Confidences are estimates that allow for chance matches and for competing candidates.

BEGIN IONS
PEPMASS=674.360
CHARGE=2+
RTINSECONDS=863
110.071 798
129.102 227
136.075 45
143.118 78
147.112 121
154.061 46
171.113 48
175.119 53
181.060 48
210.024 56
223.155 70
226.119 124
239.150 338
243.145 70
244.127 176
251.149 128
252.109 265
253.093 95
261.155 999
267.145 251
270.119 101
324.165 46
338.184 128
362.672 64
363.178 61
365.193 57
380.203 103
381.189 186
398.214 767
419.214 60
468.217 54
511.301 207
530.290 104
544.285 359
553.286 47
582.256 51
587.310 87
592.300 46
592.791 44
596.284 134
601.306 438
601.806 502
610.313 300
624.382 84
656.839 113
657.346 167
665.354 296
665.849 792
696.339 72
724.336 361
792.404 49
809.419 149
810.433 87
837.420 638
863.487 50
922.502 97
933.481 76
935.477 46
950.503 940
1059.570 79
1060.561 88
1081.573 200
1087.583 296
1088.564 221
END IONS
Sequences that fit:
* H(+15.99)LGGSQQLLHNK (more likely than not)
Fragment assignments:
mz,ion
147.112,y1
261.155,y2
398.214,y3
511.301,y4
624.382,y5
1081.573,y10
267.145,b2
324.165,b3
381.189,b4
468.217,b5
596.284,b6
724.336,b7
362.672,b7++
837.420,b8
419.214,b8++
950.503,b9
544.285,b10++
601.306,b11++
129.102,y1-H2O
243.145,y2-H2O
244.127,y2-NH3
380.203,y3-H2O
363.178,b4-H2O
933.481,b9-NH3
592.300,b11-H2O++
592.791,b11-NH3++
239.150,a2
696.339,a7
922.502,a9
665.354,precursor-H2O++
665.849,precursor-NH3++
143.118,LG-CO internal
171.113,LG internal
223.155,LH-CO internal
251.149,LH internal
252.109,HN internal
365.193,LHN internal
110.071,H immonium
601.806,b11++ iso1

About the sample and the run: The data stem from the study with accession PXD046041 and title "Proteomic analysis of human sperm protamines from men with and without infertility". The sample was sourced from Homo sapiens. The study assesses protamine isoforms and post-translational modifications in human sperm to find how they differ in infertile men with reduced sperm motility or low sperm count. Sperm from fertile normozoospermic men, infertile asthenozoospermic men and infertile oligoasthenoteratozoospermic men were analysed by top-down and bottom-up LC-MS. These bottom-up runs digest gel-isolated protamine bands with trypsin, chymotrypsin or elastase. Experimental condition: material: sperm; extract: acid-extracted protamines, gel bands of protamine 1 and 2. Proteolysis was carried out with trypsin. Measured on Orbitrap Fusion Lumos.